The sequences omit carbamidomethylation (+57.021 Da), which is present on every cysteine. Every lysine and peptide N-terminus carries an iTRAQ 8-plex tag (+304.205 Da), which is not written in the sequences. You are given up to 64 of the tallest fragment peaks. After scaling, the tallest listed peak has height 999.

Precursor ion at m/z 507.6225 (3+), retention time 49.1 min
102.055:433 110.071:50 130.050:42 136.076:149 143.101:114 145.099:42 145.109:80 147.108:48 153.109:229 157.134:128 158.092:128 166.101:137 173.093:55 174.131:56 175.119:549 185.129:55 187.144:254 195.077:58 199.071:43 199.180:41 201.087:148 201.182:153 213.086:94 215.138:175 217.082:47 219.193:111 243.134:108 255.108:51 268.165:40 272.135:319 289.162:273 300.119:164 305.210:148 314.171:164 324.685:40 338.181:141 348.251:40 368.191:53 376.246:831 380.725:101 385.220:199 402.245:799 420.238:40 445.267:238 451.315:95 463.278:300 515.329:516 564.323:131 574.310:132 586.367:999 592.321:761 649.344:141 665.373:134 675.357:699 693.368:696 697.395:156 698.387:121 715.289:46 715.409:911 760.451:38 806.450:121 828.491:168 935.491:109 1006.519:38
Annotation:
m/z 175.12: y(1) +R
m/z 289.16: y(2) +N
m/z 402.25: y(3) +I
m/z 515.33: y(4) +I
m/z 586.37: y(5) +A
m/z 715.41: y(6) +E
m/z 828.49: y(7) +L
m/z 376.25: b(1) +A
m/z 463.28: b(2) +S
m/z 592.32: b(3) +E
m/z 693.37: b(4) +T
m/z 806.45: b(5) +L
m/z 935.49: b(6) +E
m/z 1006.52: b(7) +A
m/z 158.09: y(1)-NH3
m/z 272.14: y(2)-NH3
m/z 385.22: y(3)-NH3
m/z 697.40: y(6)-H2O
m/z 698.39: y(6)-NH3
m/z 445.27: b(2)-H2O
m/z 574.31: b(3)-H2O
m/z 675.36: b(4)-H2O
m/z 348.25: a(1)
m/z 564.32: a(3)
m/z 665.37: a(4)
m/z 157.13: internal AI-CO
m/z 173.09: internal EA-CO
m/z 185.13: internal AI
m/z 187.14: internal TL-CO
m/z 199.07: internal SE-H2O
m/z 201.09: internal EA
m/z 215.14: internal TL
m/z 217.08: internal SE
m/z 243.13: internal LE
m/z 314.17: internal LEA
m/z 102.06: imm. E
m/z 305.21: whole tag
Interpretation: ASETLEAIINR
Posterior probability: 99%
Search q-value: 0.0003
Taxon: Ctenopharyngodon idella
Precursor neutral mass: 1519.846 Da
Order taken from the database: none

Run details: The digesting enzyme was trypsin. Note that the instrument was Q Exactive.